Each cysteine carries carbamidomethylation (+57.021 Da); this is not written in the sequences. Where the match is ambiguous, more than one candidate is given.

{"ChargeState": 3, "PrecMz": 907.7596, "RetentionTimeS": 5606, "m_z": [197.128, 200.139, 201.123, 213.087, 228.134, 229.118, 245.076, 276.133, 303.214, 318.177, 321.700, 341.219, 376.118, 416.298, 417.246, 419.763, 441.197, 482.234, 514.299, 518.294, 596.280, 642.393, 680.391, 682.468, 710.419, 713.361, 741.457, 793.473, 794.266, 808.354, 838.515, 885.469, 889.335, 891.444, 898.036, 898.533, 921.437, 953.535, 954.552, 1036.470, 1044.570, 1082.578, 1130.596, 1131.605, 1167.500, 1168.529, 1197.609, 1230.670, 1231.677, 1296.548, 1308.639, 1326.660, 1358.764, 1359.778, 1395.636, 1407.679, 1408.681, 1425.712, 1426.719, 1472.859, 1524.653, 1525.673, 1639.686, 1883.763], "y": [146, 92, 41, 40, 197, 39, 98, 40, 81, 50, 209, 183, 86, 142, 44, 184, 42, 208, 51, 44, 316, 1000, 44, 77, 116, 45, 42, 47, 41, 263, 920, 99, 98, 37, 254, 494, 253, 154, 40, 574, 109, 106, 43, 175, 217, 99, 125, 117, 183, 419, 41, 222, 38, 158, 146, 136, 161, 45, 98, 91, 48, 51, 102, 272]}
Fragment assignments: 303.214 -> y2, 416.298 -> y3, 642.393 -> y5, 321.700 -> y5^2, 741.457 -> y6, 838.515 -> y7, 419.763 -> y7^2, 953.535 -> y8, 1082.578 -> y9, 1197.609 -> y10, 1326.660 -> y11, 1425.712 -> y12, 713.361 -> y12^2, 482.234 -> b4, 596.280 -> b5, 808.354 -> b7, 921.437 -> b8, 1036.470 -> b9, 1167.500 -> b10, 1296.548 -> b11, 1395.636 -> b12, 1524.653 -> b13, 1639.686 -> b14, 1883.763 -> b16, 200.139 -> y3-17^2, 1308.639 -> y11-18, 1408.681 -> y12-17, 197.128 -> int(PV), 201.123 -> int(DL-28), 213.087 -> int(PD), 229.118 -> int(DL), 245.076 -> int(ED), 376.118 -> int(DME), 441.197 -> int(PDLD)
Rank 1: (pyro)-QRVDNPDLDMEVEDEDPVPEIRK
Estimated confidence: high
Modified residues: cyclisation to pyroglutamate on the N-terminus
Elemental formula: C114H181N31O44S
Mass error: -1.1 ppm
Share of listed intensity explained: 68%
Cleavages seen: 16 of 22
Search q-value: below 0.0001
Species: Nematostella vectensis
Neutral mass: 2720.257 Da
Order not fixed by the main ion series: Q1-D4, P6-D7, P19-E20, R22-K23

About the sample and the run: Sample from Nematostella vectensis. For digestion, trypsin was used. Mass spectrometer: Q Exactive. Fragmentation method: HCD.